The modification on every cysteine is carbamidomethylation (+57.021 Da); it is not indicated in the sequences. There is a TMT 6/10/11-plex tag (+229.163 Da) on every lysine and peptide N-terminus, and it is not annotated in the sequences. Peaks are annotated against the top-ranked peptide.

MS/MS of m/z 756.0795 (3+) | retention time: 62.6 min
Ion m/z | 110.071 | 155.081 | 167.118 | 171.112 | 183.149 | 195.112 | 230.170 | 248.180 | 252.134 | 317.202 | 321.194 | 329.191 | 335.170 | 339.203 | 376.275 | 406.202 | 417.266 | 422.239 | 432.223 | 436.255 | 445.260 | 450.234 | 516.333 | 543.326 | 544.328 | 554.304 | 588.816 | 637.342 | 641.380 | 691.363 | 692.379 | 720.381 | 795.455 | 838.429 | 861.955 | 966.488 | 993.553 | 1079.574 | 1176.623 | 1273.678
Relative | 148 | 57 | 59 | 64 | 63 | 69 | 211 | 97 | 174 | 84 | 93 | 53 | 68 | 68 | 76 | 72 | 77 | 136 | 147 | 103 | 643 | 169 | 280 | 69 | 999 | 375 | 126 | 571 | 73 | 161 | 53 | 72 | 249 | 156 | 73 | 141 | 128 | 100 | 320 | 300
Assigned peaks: 329.191 [y3], 554.304 [y5], 691.363 [y6], 838.429 [y7], 966.488 [y8], 1079.574 [y9], 1176.623 [y10], 588.816 [y10++], 1273.678 [y11], 637.342 [y11++], 861.955 [y16++], 317.202 [b1], 445.260 [b2], 544.328 [b3], 641.380 [b4], 795.455 [b6], 993.553 [b8], 417.266 [a2], 516.333 [a3], 155.081 [internal PG], 167.118 [internal PP-CO], 195.112 [internal PP], 252.134 [internal PPG], 339.203 [internal PLQ], 422.239 [internal QVPP], 436.255 [internal PPLQ], 450.234 [internal PPGPT], 720.381 [internal PPLQFH], 110.071 [immonium H], 230.170 [whole tag]
Assignment: SQVPPGPTPPLQFHPQGPR, probability 99%
PTMs: only the fixed ones
Molecular formula: C101[13C]4H161N28[15N]O27
Monoisotopic mass: 2265.2221 Da
Share of listed intensity explained: 88%
Cleavages seen: 13 of 18
Residues the ladder does not order: P5-G6, P7-T8, P15-Q16, G17-R19

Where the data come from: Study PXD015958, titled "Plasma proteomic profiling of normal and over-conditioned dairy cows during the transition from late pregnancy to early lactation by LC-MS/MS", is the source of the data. Sample source (organism): Bos taurus. The digest was prepared with trypsin. MS used: Q Exactive Plus.